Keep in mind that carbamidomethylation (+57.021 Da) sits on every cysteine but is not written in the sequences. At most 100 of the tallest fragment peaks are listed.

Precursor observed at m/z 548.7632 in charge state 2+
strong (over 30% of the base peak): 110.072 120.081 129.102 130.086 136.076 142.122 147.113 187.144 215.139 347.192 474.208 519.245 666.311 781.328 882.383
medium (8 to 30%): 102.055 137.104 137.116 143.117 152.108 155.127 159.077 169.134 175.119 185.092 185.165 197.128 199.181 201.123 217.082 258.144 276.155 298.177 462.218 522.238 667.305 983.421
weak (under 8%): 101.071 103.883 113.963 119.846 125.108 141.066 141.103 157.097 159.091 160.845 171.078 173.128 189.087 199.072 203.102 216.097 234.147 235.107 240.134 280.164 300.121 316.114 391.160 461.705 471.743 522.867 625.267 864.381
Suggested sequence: LTTDFGN[Deamidated]AEK
Confidence: very high
Modifications: deamidation on N7 | Chemical formula: C47H73N11O19 | Calculated mass: 1095.5084 Da | Explained intensity: 62% | Bond coverage: 9 of 9 | Protein: Transferrin receptor protein 1 (TFRC, P02786) | Measured neutral mass: 1095.512 Da | Residues the ladder does not order: none
Peak assignments:
102.055 imm E
120.081 imm F
129.102 y1-H2O
130.086 y1-NH3
147.113 y1
185.092 TT-H2O internal
187.144 a2
189.087 TD-CO internal
197.128 b2-H2O
199.072 TD-H2O internal
203.102 TT internal
215.139 b2
217.082 TD internal
258.144 y2-H2O
276.155 y2
298.177 b3-H2O
316.114 N[Deamidated]AE internal
347.192 y3
391.160 FGN[Deamidated]A internal
462.218 y4
519.245 y5
666.311 y6
781.328 y7
864.381 y8-H2O
882.383 y8
983.421 y9

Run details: Source organism: Homo sapiens. Cleavage enzyme: trypsin. These are HCD spectra.